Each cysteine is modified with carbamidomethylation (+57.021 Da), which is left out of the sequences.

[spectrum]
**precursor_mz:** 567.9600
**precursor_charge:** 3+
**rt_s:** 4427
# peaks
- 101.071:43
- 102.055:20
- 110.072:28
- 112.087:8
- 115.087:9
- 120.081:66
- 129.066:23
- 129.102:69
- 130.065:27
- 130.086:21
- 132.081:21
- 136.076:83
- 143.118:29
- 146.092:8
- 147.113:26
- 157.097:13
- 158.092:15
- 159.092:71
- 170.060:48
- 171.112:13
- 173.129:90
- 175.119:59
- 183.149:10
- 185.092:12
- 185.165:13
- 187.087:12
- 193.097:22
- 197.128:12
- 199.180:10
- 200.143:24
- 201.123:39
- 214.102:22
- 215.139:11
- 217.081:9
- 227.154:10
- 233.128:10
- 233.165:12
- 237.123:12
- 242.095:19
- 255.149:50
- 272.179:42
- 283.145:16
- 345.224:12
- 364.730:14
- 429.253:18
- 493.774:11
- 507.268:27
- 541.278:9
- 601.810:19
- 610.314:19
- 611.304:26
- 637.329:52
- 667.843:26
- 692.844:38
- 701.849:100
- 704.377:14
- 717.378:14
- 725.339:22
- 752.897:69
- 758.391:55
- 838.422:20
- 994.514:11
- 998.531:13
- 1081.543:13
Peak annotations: 175.12 -> y1 | 345.22 -> y3 | 364.73 -> y6(2+) | 429.25 -> y7(2+) | 493.77 -> y8(2+) | 601.81 -> y10(2+) | 637.33 -> y11(2+) | 701.85 -> y12(2+) | 758.39 -> y13(2+) | 158.09 -> y1-NH3 | 692.84 -> y12-H2O(2+) | 272.18 -> a2 | 101.07 -> Imm-Q | 102.06 -> Imm-E | 112.09 -> Imm-R-NH3 | 159.09 -> Imm-W
Rank 1: WLEASEEERQVGLR
ID confidence: 0.90
Formula: C73H116N22O25; Calculated mass: 1700.8482 Da; Explained intensity: 33%; Bonds covered: 9 of 13; Species: Homo sapiens; Measured neutral mass: 1700.858 Da

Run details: The sample material stems from Homo sapiens. Sample conditions: material: peripheral blood mononuclear cells; treatment: untreated control; extract: nuclear proteins; method: Q Exactive LC-MS/MS. The protease here was trypsin. The spectra were recorded with HCD fragmentation.